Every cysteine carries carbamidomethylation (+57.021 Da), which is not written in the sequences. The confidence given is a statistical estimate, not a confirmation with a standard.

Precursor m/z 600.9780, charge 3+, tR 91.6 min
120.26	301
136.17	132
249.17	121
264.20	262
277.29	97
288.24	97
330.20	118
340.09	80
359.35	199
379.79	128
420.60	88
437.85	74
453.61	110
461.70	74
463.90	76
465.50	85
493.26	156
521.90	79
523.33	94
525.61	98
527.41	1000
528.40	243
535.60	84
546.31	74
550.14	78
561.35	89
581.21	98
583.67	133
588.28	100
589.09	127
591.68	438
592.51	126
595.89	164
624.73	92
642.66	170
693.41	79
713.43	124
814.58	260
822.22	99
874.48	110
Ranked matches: {"IYTDLSFFTADPAIAR": "confident"}
Molecular formula: C84H125N19O25; Theoretical neutral mass: 1799.9094 Da; Error: +1.5 ppm; Explained intensity: 44%; Bonds covered: 7 of 15; Taxon: Methylorubrum extorquens; Neutral mass: 1799.912 Da; Residues whose order the peaks leave open: I1-Y2, T3-D4, L5-S6, A10-D11, P12-A13, I14-R16
Peak labels: imm(F) = 120.26; imm(Y) = 136.17; a2 = 249.17; b2 = 277.29; y3 = 359.35; b4 = 493.26; y5 = 527.41; y5 M+1 = 528.40; b6 = 693.41; y7 = 713.43; y8 = 814.58

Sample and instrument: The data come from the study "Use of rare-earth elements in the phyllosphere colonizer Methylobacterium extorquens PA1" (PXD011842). The sample derives from Methylorubrum extorquens PA1. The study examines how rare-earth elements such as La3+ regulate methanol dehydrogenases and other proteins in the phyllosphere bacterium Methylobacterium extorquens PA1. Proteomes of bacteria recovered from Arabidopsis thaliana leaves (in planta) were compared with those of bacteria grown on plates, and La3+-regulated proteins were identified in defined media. Sample details: strain: PA1; material: bacterial cells; setting: in planta (Arabidopsis thaliana phyllosphere). enzyme=trypsin. Spectra were recorded on Orbitrap Fusion using HCD fragmentation. Fragment tolerance: 0.5 m/z.